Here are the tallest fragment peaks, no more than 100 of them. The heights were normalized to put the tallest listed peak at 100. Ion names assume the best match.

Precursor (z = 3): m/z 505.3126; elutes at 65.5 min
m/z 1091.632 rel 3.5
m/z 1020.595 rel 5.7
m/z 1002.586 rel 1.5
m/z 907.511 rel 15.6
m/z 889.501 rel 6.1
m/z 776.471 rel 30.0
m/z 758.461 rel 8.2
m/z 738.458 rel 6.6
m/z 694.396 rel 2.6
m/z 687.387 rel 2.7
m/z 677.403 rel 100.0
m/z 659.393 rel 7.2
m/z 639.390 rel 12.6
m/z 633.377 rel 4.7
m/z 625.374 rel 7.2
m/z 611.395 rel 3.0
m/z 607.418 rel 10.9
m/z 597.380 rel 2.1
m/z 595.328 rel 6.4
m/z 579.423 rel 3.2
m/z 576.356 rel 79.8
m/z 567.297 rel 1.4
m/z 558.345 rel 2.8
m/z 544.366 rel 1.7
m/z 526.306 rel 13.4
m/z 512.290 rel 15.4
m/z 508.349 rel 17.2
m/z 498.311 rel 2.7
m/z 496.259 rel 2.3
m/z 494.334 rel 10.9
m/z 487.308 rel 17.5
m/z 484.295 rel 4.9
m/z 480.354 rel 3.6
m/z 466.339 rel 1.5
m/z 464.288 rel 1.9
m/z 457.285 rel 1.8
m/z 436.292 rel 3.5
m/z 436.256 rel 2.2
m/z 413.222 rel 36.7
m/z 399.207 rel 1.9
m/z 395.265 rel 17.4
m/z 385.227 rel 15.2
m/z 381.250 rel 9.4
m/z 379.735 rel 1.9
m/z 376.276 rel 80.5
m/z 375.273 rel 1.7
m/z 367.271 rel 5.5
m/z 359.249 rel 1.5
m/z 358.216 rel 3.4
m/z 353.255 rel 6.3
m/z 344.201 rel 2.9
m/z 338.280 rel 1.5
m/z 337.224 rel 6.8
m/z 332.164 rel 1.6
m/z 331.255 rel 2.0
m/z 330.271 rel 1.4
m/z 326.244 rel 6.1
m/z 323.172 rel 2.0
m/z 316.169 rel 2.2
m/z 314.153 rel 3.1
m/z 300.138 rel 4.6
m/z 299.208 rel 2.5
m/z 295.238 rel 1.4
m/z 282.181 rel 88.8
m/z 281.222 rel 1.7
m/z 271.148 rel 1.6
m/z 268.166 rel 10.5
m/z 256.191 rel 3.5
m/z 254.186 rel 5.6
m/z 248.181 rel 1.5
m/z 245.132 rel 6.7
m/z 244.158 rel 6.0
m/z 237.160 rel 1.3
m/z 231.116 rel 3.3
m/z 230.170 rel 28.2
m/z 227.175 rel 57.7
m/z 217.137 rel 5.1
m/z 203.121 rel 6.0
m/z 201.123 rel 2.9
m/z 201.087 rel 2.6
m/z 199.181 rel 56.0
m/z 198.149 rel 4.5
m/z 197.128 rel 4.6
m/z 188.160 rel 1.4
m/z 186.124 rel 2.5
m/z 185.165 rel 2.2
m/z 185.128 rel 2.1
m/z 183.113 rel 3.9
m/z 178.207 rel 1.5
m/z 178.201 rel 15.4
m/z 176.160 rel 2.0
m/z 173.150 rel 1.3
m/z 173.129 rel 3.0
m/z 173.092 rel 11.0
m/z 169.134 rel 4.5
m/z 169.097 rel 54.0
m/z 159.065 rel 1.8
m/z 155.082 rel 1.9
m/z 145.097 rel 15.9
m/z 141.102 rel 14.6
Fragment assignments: 141.102: int PA-CO | 145.097: int TA-CO | 155.082: int TA-H2O | 169.097: int PA | 169.134: int VP-CO | 173.092: int TA | 173.129: int VT-CO | 183.113: int VT-H2O | 185.128: int AL | 197.128: int VP | 199.181: a2 | 201.087: int AE | 201.123: int VT | 203.121: int MV-CO | 217.137: int LM-CO | 227.175: b2 | 230.170: intact tag | 231.116: int MV | 244.158: y2-H2O 2+ | 245.132: int LM | 268.166: int VPA | 282.181: int PAL | 314.153: int MVT-H2O | 316.169: int ALM | 326.244: b3 | 332.164: int MVT | 344.201: int LMV | 359.249: y1-NH3 | 376.276: y1 | 379.735: y5-H2O 2+ | 381.250: int LVPA | 413.222: int PALM | 466.339: a5 | 487.308: y2-H2O | 494.334: b5 | 512.290: int PALMV | 558.345: y3-H2O | 576.356: y3 | 579.423: a6 | 607.418: b6 | 659.393: y4-H2O | 677.403: y4 | 738.458: b7 | 758.461: y5-H2O | 776.471: y5 | 889.501: y6-H2O | 907.511: y6 | 1002.586: y7-H2O | 1020.595: y7 | 1091.632: y8
Top hit: ILVPALMVTAEK[TMT6plex], high, 99%
Formula: C67[13C]4H125N14[15N]O18S
Calculated mass: 1512.9152 Da
Explained intensity: 80%
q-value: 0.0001
From protein: Bifunctional epoxide hydrolase 2 (Ephx2, P34914)

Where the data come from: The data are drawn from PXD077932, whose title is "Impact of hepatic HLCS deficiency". Sample origin: Mus musculus. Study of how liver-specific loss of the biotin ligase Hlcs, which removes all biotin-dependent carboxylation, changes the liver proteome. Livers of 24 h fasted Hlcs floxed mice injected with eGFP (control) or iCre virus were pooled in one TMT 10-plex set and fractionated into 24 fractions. Conditions of this sample: run type: fraction series; material: liver; genotype: Hlcs floxed; time: 24 h fasted; tmt mix: eGFP-injected control and iCre-injected Hlcs liver knockout; fraction: 11. Cleaved with trypsin. The spectra come from Orbitrap Fusion Lumos, and fragmentation was by HCD.